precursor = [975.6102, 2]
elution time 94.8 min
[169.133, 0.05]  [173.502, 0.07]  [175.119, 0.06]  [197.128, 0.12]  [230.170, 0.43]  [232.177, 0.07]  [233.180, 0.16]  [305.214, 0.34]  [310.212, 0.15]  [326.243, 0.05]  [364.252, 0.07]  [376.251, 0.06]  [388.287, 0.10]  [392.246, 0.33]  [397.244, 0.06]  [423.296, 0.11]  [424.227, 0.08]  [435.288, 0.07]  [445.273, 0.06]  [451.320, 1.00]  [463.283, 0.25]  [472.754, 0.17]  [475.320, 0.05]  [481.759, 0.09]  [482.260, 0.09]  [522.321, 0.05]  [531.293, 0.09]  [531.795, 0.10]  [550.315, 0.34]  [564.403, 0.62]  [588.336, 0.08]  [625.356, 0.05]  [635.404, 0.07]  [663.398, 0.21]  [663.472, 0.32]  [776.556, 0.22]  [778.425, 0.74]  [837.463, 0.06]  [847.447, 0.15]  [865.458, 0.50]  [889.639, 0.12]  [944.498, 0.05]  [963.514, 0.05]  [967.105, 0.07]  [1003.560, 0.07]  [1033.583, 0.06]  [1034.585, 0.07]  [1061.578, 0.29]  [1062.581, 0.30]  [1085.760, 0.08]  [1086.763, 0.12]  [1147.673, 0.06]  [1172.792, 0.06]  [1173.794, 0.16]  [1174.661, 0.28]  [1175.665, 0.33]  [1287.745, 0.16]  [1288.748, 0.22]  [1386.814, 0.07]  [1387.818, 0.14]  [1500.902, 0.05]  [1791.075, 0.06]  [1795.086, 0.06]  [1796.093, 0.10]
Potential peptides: {"(+304.21)-SASLDSPVLLVIK(+304.21)": "secure"}
Formula: C77[13C]14H158N16[15N]4O25
Monoisotopic mass: 1949.2058 Da
Precursor error: +0.0 ppm
Peak annotations:
[169.133, 0.05] [int(PV-CO)]  [173.502, 0.07] [unknown]  [175.119, 0.06] [unknown]  [197.128, 0.12] [int(PV)]  [230.170, 0.43] [unknown]  [232.177, 0.07] [unknown]  [233.180, 0.16] [unknown]  [305.214, 0.34] [intact tag]  [310.212, 0.15] [int(PVL)]  [326.243, 0.05] [int(VLL)]  [364.252, 0.07] [a1]  [376.251, 0.06] [unknown]  [388.287, 0.10] [unknown]  [392.246, 0.33] [b1]  [397.244, 0.06] [int(SPVL)]  [423.296, 0.11] [int(PVLL)]  [424.227, 0.08] [unknown]  [435.288, 0.07] [a2]  [445.273, 0.06] [b2-H2O]  [451.320, 1.00] [y1]  [463.283, 0.25] [b2]  [472.754, 0.17] [unknown]  [475.320, 0.05] [unknown]  [481.759, 0.09] [unknown]  [482.260, 0.09] [unknown]  [522.321, 0.05] [a3]  [531.293, 0.09] [unknown]  [531.795, 0.10] [unknown]  [550.315, 0.34] [b3]  [564.403, 0.62] [y2]  [588.336, 0.08] [unknown]  [625.356, 0.05] [unknown]  [635.404, 0.07] [y9-H2O++]  [663.398, 0.21] [b4]  [663.472, 0.32] [y3]  [776.556, 0.22] [y4]  [778.425, 0.74] [b5]  [837.463, 0.06] [a6]  [847.447, 0.15] [b6-H2O]  [865.458, 0.50] [b6]  [889.639, 0.12] [y5]  [944.498, 0.05] [b7-H2O]  [963.514, 0.05] [unknown]  [967.105, 0.07] [unknown]  [1003.560, 0.07] [unknown]  [1033.583, 0.06] [a8]  [1034.585, 0.07] [a8 iso1]  [1061.578, 0.29] [b8]  [1062.581, 0.30] [b8 iso1]  [1085.760, 0.08] [y7]  [1086.763, 0.12] [unknown]  [1147.673, 0.06] [unknown]  [1172.792, 0.06] [y8]  [1173.794, 0.16] [unknown]  [1174.661, 0.28] [b9]  [1175.665, 0.33] [b9 iso1]  [1287.745, 0.16] [b10]  [1288.748, 0.22] [b10 iso1]  [1386.814, 0.07] [b11]  [1387.818, 0.14] [unknown]  [1500.902, 0.05] [unknown]  [1791.075, 0.06] [unknown]  [1795.086, 0.06] [unknown]  [1796.093, 0.10] [unknown]

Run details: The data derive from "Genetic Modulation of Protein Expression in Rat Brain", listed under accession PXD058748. The analysed material came from Rattus norvegicus. Sample conditions: material: whole brain. Protein cleavage by trypsin. Acquired on Orbitrap Fusion with HCD.